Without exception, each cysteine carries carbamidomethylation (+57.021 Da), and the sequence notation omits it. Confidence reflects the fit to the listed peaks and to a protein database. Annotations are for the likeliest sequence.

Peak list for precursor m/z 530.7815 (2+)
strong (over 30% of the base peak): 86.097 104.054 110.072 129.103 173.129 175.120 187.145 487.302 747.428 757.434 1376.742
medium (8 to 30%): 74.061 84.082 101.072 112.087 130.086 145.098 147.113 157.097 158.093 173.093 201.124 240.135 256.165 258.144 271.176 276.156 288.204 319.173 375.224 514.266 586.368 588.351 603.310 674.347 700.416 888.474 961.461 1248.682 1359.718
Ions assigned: y1 +R = 175.120; y4 +IAQ = 487.302; y5 +V = 586.368; y6 +N = 700.416; y7 +G = 757.434; y8 +M = 888.474; b2 +AT = 173.093; y1-NH3 = 158.093; a2 = 145.098; imm(T) = 74.061; imm(L/I) = 86.097; imm(Q) = 101.072; imm(M) = 104.054; imm(R-NH3) = 112.087
Candidate: ATMGNVIAQR, probability 99%
Elemental formula: C43H77N15O14S | Calculated monoisotopic mass: 1059.5495 Da | Bonds covered: 6 of 9 | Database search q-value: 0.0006 | Protein match: Proteasome subunit beta (prcB, A0ABY3ZBB1) | Residues: 50-59 | Taxon: Streptomyces rimosus

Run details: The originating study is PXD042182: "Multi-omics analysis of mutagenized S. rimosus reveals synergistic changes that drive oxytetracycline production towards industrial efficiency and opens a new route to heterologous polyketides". The sample was sourced from Streptomyces rimosus subsp. rimosus. The sample: material: cells. The digest was prepared with trypsin. Instrument = Q Exactive HF. The software merged each recognised isotope cluster into one peak at charge 1.